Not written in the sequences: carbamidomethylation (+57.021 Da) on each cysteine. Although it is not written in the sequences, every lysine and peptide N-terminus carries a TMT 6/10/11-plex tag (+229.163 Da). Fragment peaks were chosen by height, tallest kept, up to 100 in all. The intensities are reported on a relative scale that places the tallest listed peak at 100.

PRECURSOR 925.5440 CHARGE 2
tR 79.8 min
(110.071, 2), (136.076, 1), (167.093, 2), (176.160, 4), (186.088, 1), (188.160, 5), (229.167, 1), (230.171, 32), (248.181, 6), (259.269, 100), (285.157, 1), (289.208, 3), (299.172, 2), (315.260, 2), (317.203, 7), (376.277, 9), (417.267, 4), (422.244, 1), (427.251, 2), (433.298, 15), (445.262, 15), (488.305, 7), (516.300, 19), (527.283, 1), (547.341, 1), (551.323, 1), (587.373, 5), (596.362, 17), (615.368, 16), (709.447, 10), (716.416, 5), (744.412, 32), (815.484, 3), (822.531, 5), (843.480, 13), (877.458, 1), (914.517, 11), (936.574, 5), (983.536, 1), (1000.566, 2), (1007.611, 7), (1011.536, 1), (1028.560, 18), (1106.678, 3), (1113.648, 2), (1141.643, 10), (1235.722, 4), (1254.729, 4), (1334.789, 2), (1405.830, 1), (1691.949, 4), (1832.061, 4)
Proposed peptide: SQAVEVANLLYGK [firm, 99%]
Modifications: only the fixed ones | Elemental formula: C78[13C]8H142N18[15N]2O24 | Monoisotopic mass: 1849.0715 Da | Precursor error: +1.1 ppm | Intensity explained: 68% | Cleavages seen: 12 of 12 | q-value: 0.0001 | Protein match: Uncharacterized protein YqfT (yqfT, P54477) | Species: Bacillus subtilis
Interpreted peaks: 376.277 -> y_1, 433.298 -> y_2, 596.362 -> y_3, 709.447 -> y_4, 822.531 -> y_5, 936.574 -> y_6, 1007.611 -> y_7, 1106.678 -> y_8, 1235.722 -> y_9, 1334.789 -> y_10, 1405.830 -> y_11, 317.203 -> b_1, 445.262 -> b_2, 516.300 -> b_3, 615.368 -> b_4, 744.412 -> b_5, 843.480 -> b_6, 914.517 -> b_7, 1028.560 -> b_8, 1141.643 -> b_9, 1254.729 -> b_10, 427.251 -> b_2-H2O, 1011.536 -> b_8-NH3, 289.208 -> a_1, 417.267 -> a_2, 488.305 -> a_3, 587.373 -> a_4, 716.416 -> a_5, 815.484 -> a_6, 1000.566 -> a_8, 1113.648 -> a_9, 186.088 -> int. AN, 285.157 -> int. VAN, 299.172 -> int. QAV, 136.076 -> immonium Y, 230.171 -> tag ion

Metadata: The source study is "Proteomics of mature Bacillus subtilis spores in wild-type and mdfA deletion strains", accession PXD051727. The sample was taken from Bacillus subtilis PY79. Experimental condition: strain: PY79; material: mature spores; extract: high pH reversed-phase peptide fraction; fraction: 6. The digestion used trypsin. Acquisition instrument: Orbitrap Fusion.